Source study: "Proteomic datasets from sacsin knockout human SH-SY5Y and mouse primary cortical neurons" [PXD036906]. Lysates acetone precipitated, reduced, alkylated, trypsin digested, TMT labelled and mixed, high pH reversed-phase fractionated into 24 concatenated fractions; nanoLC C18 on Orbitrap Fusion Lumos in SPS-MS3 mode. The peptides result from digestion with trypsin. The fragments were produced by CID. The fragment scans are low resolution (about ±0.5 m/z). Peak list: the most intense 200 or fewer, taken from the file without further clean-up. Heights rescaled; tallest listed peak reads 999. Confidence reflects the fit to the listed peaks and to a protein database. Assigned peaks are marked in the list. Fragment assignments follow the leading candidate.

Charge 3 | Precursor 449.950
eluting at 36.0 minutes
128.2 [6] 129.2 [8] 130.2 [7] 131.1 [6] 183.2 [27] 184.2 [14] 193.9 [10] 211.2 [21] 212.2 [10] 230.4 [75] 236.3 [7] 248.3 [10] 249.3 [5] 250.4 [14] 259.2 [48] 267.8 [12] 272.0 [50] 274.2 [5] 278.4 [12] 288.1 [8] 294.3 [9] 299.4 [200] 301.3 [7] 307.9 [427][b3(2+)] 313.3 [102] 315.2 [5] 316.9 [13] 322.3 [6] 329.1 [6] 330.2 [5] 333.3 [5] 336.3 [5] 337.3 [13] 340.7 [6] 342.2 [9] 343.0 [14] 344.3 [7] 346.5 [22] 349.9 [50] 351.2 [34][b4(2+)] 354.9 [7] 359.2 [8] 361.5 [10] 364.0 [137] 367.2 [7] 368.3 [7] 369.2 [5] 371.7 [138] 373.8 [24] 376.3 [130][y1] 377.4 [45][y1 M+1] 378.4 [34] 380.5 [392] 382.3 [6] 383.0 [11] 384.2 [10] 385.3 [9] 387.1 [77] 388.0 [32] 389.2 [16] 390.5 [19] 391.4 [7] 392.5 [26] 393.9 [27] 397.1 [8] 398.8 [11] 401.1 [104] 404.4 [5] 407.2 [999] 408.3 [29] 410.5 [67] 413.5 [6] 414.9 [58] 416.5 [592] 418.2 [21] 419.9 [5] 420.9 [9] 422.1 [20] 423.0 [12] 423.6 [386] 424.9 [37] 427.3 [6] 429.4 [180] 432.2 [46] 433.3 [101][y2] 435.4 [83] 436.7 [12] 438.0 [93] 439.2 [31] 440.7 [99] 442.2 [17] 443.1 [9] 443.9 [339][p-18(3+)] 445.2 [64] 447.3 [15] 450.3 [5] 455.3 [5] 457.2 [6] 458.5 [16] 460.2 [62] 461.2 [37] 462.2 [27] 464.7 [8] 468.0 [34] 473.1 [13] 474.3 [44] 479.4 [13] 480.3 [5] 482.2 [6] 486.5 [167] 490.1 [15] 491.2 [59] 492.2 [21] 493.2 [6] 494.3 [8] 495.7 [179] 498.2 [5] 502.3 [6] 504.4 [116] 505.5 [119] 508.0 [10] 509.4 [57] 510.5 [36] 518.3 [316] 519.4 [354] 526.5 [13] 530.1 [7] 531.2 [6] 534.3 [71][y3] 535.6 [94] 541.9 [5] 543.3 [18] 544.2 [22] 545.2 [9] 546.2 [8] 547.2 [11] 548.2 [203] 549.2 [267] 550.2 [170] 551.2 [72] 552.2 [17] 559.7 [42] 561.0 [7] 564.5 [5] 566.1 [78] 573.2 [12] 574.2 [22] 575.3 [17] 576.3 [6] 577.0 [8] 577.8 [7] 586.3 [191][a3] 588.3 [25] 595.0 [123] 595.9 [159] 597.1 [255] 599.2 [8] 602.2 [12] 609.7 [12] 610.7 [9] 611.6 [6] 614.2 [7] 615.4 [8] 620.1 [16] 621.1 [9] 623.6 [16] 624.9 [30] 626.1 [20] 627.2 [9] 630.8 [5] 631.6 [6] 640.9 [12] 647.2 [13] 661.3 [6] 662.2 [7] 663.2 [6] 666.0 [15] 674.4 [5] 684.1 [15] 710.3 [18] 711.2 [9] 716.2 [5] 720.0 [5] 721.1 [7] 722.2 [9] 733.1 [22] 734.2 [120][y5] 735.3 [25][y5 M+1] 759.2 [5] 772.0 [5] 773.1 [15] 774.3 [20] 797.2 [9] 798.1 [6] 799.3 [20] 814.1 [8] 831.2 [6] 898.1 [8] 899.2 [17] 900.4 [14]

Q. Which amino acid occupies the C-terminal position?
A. K, lysine.

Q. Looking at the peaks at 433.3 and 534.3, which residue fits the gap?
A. Spacing 101.0 -> threonine (T), residue mass 101.0.

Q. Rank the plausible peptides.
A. {"[+229.1629]-RLDSLTGK[+229.1629]": 0.90}

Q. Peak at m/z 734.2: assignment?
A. You are looking at y5 at m/z 734.2, which corresponds to the last 5 residues (SLTGK), charge 1+.